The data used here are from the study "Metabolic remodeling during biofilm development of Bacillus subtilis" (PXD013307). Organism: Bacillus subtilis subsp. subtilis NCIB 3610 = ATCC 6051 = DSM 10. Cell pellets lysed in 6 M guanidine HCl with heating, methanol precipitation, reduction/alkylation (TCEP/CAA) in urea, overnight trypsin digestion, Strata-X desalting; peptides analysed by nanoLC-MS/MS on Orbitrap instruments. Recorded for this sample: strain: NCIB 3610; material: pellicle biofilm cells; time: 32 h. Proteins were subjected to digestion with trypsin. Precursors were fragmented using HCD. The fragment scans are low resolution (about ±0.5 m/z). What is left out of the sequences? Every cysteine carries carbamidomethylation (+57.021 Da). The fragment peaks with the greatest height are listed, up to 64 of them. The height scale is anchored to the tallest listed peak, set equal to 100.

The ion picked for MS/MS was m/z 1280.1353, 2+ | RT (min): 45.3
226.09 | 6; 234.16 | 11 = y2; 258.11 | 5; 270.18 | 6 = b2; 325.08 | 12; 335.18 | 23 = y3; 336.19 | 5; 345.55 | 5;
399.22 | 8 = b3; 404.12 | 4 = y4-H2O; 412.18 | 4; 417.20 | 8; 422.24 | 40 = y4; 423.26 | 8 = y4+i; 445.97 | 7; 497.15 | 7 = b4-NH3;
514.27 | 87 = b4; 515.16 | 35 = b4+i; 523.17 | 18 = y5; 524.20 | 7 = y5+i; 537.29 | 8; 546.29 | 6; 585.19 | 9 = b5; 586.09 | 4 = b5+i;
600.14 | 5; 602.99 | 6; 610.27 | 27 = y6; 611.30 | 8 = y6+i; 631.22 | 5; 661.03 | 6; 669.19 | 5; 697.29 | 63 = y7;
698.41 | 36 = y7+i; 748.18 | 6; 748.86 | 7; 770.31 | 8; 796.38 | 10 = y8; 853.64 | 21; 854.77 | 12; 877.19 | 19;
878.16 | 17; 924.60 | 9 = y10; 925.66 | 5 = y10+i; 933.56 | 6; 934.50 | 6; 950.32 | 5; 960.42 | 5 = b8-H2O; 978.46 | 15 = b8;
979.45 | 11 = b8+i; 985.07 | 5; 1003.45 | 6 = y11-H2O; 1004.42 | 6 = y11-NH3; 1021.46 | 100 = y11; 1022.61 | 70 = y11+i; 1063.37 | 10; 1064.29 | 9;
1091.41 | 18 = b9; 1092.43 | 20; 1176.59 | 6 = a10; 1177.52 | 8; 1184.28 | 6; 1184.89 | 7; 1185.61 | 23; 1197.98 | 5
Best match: RLEDAYETLLGNYPAGVSSTSTSK - 99%
Precursor mass error: +2.4 ppm
Bonds covered: 15 of 23
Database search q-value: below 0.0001
Source protein: Type II restriction enzyme BsuMI component YdiR (ydiR, O35025)
Protein's organism: Bacillus subtilis
Measured neutral mass: 2558.256 Da
Order not fixed by the main ion series: R1-L2, Y6-T8, L10-Y13, A15-G16, S23-K24